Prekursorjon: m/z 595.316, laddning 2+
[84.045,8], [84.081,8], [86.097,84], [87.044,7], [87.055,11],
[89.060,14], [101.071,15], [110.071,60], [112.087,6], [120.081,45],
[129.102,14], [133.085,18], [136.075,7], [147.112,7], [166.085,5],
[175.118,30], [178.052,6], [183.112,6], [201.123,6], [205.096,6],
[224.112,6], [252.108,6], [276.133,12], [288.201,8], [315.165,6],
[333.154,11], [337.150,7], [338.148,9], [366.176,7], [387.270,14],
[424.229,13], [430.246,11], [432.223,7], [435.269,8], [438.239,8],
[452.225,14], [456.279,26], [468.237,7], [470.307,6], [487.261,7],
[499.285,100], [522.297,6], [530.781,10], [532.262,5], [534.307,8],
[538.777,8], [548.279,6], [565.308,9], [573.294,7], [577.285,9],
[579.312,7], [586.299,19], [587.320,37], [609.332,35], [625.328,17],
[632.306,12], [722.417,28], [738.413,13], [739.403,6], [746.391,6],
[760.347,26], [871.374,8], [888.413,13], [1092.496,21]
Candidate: unassigned
Observed mass: 1188.617 Da

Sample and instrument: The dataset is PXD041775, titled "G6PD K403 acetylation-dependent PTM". Organism(s): Homo sapiens. Experimental condition: strain: HEK293T; material: immunoprecipitated Flag-tagged G6PD (gel band); extract: anti-Flag immunoprecipitation, in-gel tryptic digest. Digestion: trypsin. MS/MS on Q Exactive, fragmentation by HCD.